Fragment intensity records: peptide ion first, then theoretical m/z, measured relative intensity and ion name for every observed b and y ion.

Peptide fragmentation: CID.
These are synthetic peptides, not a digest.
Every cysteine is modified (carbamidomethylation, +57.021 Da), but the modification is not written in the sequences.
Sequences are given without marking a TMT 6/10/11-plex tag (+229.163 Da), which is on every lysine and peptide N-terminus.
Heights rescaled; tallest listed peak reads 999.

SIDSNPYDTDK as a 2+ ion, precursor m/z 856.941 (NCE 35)
    [1121.531, 999] "b8"
    [545.313, 989] "b3"
    [1168.568, 939] "y8"
    [592.350, 789] "y3"
    [1337.606, 689] "b10"
    [967.493, 679] "y6"
    [376.276, 669] "y1"
    [746.388, 569] "b5"
    [707.377, 130] "y4"
    [1006.504, 130] "b7"
    [1283.595, 130] "y9"
    [1081.536, 110] "y7"
    [632.345, 100] "b4"
    [430.286, 90] "b2"
    [1396.679, 70] "y10"
    [317.202, 60] "b1"
    [491.303, 50] "y2"
    [870.441, 30] "y5"
    [698.843, 20] "y10 2+"
    [1222.579, 20] "b9"
    [484.250, 10] "y6 2+"
    [584.788, 10] "y8 2+"

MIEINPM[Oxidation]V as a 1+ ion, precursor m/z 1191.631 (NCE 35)
    [830.464, 999] "b5"
    [716.421, 340] "b4"
    [603.337, 270] "b3"
    [1074.552, 150] "b7"
    [831.428, 100] "y7"
    [474.295, 80] "b2"
    [927.517, 50] "b6"
    [361.211, 20] "b1"
    [362.174, 10] "y3"

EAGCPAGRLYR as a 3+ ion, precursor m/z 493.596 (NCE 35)
    [647.302, 999] "b4"
    [652.835, 565] "b10 2+"
    [560.788, 492] "y10 2+"
    [487.271, 405] "b3"
    [815.392, 362] "b6"
    [514.761, 261] "b8 2+"
    [416.743, 232] "y7 2+"
    [175.119, 174] "y1"
    [451.266, 159] "y3"
    [430.250, 145] "b2"
    [571.303, 145] "b9 2+"
    [359.213, 130] "b1"
    [525.269, 101] "y9 2+"
    [338.182, 43] "y2"
    [664.389, 43] "y5"
    [304.187, 29] "y4 2+"
    [332.698, 29] "y5 2+"
    [872.413, 29] "b7"
    [169.595, 14] "y2 2+"
    [226.137, 14] "y3 2+"
    [607.367, 14] "y4"
    [832.479, 14] "y7"

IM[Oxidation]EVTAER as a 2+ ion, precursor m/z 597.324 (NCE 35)
    [575.315, 999] "y5"
    [1019.528, 839] "b7"
    [619.332, 340] "b3"
    [343.254, 310] "b1"
    [851.393, 290] "y7"
    [175.119, 250] "y1"
    [819.448, 220] "b5"
    [718.401, 210] "b4"
    [890.485, 200] "b6"
    [375.199, 150] "y3"
    [476.246, 120] "y4"
    [704.357, 110] "y6"
    [490.290, 70] "b2"
    [426.200, 40] "y7 2+"
    [304.162, 30] "y2"
    [288.161, 20] "y5 2+"

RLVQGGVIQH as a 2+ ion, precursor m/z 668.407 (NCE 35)
    [590.872, 999] "b9 2+"
    [1180.736, 470] "b9"
    [1052.678, 260] "b8"
    [526.843, 220] "b8 2+"
    [939.594, 130] "b7"
    [610.331, 90] "y6"
    [598.424, 80] "b3"
    [726.482, 80] "b4"
    [470.301, 70] "b7 2+"
    [386.271, 40] "b1"
    [397.219, 40] "y3"
    [553.309, 40] "y5"
    [783.504, 30] "b5"
    [840.525, 30] "b6"
    [950.542, 30] "y9"
    [284.135, 20] "y2"
    [420.766, 20] "b6 2+"
    [496.288, 20] "y4"
    [499.355, 20] "b2"
    [738.389, 20] "y7"
    [837.458, 20] "y8"
    [277.158, 10] "y5 2+"

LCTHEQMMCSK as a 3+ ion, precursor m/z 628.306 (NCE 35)
    [499.750, 999] "b6 2+"
    [565.270, 689] "b7 2+"
    [754.379, 408] "y4"
    [376.276, 281] "y1"
    [463.308, 239] "y2"
    [623.338, 211] "y3"
    [604.333, 183] "b3"
    [885.419, 183] "y5"
    [741.392, 127] "b4"
    [435.721, 113] "b5 2+"
    [710.806, 98] "b9 2+"
    [870.434, 98] "b5"
    [503.285, 70] "b2"
    [571.764, 70] "y7 2+"
    [312.173, 56] "y3 2+"
    [371.199, 56] "b4 2+"
    [343.254, 28] "b1"
    [377.693, 28] "y4 2+"
    [443.213, 28] "y5 2+"
    [640.293, 28] "y8 2+"
    [770.833, 28] "y10 2+"
    [1013.478, 28] "y6"
    [998.493, 14] "b6"
    [1129.533, 14] "b7"
    [1142.521, 14] "y7"

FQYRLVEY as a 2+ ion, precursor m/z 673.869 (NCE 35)
    [583.332, 999] "b7 2+"
    [505.297, 379] "b2"
    [518.811, 227] "b6 2+"
    [412.734, 212] "b4 2+"
    [970.499, 121] "y7"
    [469.276, 106] "b5 2+"
    [377.239, 76] "b1"
    [842.441, 76] "y6"
    [1036.614, 45] "b6"
    [679.377, 30] "y5"
    [824.462, 15] "b4"
    [1165.657, 15] "b7"

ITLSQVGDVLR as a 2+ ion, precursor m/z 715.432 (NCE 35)
    [1043.593, 999] "b8"
    [1087.611, 879] "y10"
    [387.271, 729] "y3"
    [343.254, 390] "b1"
    [873.479, 330] "y8"
    [772.477, 280] "b5"
    [557.386, 230] "b3"
    [871.545, 220] "b6"
    [1255.746, 220] "b10"
    [986.563, 200] "y9"
    [1142.662, 200] "b9"
    [444.302, 190] "b2"
    [644.418, 140] "b4"
    [658.388, 140] "y6"
    [559.320, 120] "y5"
    [786.447, 70] "y7"
    [928.567, 60] "b7"
    [288.203, 30] "y2"
    [502.298, 30] "y4"

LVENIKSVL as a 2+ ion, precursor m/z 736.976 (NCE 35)
    [621.895, 999] "b7 2+"
    [671.429, 919] "b8 2+"
    [578.379, 180] "b6 2+"
    [1130.698, 160] "y8"
    [343.254, 150] "b1"
    [1031.630, 130] "y7"
    [902.587, 100] "y6"
    [442.323, 80] "b2"
    [571.365, 80] "b3"
    [675.460, 80] "y4"
    [685.408, 70] "b4"
    [798.492, 50] "b5"
    [788.544, 30] "y5"
    [565.853, 20] "y8 2+"
    [1242.782, 20] "b7"
    [231.170, 10] "y2"

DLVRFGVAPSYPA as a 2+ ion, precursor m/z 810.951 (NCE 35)
    [766.427, 999] "b12 2+"
    [717.901, 969] "b11 2+"
    [704.361, 559] "y7"
    [1087.646, 380] "b8"
    [636.369, 370] "b10 2+"
    [1016.609, 210] "b7"
    [1434.794, 170] "b11"
    [544.327, 160] "b8 2+"
    [534.256, 120] "y5"
    [592.853, 90] "b9 2+"
    [605.293, 80] "y6"
    [713.451, 70] "b4"
    [582.314, 60] "y11 2+"
    [860.519, 60] "b5"
    [1271.731, 50] "b10"
    [350.171, 40] "y3"
    [508.808, 40] "b7 2+"
    [761.383, 40] "y8"
    [917.541, 40] "b6"
    [459.274, 30] "b6 2+"
    [638.856, 30] "y12 2+"
    [557.350, 20] "b3"
    [908.451, 20] "y9"
    [1163.621, 20] "y11"

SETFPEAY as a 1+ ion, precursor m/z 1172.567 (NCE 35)
    [694.361, 999] "b4"
    [547.292, 589] "b3"
    [920.456, 330] "b6"
    [991.493, 290] "b7"
    [446.245, 280] "b2"
    [479.214, 40] "y4"
    [791.414, 40] "b5"
    [626.282, 20] "y5"